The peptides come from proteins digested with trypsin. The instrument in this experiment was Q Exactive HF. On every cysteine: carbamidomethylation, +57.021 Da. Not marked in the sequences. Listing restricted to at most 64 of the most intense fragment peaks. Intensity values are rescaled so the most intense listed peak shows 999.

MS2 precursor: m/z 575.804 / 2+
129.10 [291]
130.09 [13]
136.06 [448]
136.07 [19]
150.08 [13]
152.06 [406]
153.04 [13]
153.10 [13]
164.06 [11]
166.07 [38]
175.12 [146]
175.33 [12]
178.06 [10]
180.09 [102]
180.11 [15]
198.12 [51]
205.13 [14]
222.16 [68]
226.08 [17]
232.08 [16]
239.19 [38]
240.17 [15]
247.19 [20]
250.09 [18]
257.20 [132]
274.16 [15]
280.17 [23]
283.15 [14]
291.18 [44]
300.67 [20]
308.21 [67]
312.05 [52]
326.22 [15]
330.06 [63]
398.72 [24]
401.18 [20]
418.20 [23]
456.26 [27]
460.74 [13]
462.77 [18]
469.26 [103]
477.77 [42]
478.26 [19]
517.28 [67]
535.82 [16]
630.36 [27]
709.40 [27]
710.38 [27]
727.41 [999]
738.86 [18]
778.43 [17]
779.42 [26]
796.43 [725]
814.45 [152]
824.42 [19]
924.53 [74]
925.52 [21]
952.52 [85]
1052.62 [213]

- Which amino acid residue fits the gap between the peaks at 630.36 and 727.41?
  A residue mass of 97.05, that of proline (P), matches the observed gap of 97.05.

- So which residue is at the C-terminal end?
  The residue is arginine (R).

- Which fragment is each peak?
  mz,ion
175.12,y1
418.20,y3
517.28,y4
630.36,y5
727.41,y6
257.20,b2
401.18,y3-NH3
709.40,y6-H2O
710.38,y6-NH3
796.43,y7-H3PO4
398.72,y7-H3PO4++
924.53,y8-H3PO4
462.77,y8-H3PO4++
239.19,b2-H2O
240.17,b2-NH3
326.22,b3-H3PO4

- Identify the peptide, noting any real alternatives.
  KKS[Phospho]PIVNER, probability 0.99